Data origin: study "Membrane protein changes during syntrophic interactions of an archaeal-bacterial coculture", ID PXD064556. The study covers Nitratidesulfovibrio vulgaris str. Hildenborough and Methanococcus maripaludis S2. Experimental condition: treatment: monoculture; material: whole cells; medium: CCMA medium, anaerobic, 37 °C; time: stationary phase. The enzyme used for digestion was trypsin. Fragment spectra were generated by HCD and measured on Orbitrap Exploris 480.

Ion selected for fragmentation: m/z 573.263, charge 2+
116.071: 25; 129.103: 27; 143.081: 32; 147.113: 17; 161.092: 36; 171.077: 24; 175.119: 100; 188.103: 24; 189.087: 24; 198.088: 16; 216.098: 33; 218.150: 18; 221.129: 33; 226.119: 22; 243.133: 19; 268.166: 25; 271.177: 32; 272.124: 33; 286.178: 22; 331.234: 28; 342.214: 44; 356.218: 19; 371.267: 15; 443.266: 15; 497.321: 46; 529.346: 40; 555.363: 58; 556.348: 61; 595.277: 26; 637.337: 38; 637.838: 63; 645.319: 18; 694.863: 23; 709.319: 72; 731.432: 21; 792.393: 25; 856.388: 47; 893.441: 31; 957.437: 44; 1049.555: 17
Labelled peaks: y1 (147.113) | y5 (595.277) | y6 (709.319) | y7 (856.388) | y8 (957.437) | b2 (189.087) | y1-18 (129.103) | b2-18 (171.077) | b3-18 (272.124) | a2 (161.092)
ID: STTFNSMTEK
Conf.: 0.85
Modifications: none
Matched intensity: 27%
Neutral mass: 1144.511 Da
Residues whose order the peaks leave open: S1-T2, S6-E9